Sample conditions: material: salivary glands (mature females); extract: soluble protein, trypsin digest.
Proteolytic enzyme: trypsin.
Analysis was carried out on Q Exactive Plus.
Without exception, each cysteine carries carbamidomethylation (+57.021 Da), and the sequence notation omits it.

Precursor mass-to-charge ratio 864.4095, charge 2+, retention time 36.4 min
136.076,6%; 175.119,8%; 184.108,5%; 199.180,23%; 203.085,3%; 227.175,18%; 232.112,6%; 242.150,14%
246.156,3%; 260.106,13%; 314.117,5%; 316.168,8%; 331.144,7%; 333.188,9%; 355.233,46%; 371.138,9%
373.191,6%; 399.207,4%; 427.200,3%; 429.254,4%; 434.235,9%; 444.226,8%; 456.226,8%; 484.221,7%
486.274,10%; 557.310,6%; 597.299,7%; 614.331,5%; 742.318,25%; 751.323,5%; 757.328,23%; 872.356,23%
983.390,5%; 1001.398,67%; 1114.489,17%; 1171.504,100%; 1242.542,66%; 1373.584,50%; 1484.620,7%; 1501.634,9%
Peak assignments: y1 +R = 175.119 | y2 +A = 246.156 | y3 +S = 333.188 | y4 +T = 434.235 | y5 +Y = 597.299 | y6 +C = 757.328 | y7 +D = 872.356 | y8 +E = 1001.398 | y9 +I = 1114.489 | y10 +G = 1171.504 | y11 +A = 1242.542 | y12 +M = 1373.584 | y13 +Q = 1501.634 | y13 2+ = 751.323 | b2 +LL = 227.175 | b3 +Q = 355.233 | b4 +M = 486.274 | b5 +A = 557.310 | b6 +G = 614.331 | y8-H2O = 983.390 | y13-NH3 = 1484.620 | y13-H2O 2+ = 742.318 | a2 = 199.180 | internal MA = 203.085 | internal QM-CO = 232.112 | internal LQ = 242.150 | internal QM = 260.106 | internal QMA = 331.144 | internal LQM = 373.191 | internal LQMA = 444.226 | imm(Y) = 136.076
Peptide call: LLQMAGIEDCYTSAR - 99%
PTMs: only the fixed ones
Formula: C72H118N20O25S2
Theoretical neutral mass: 1726.8018 Da
Precursor mass error: +1.5 ppm
Backbone bonds with an ion: 13 of 14
Order taken from the database: none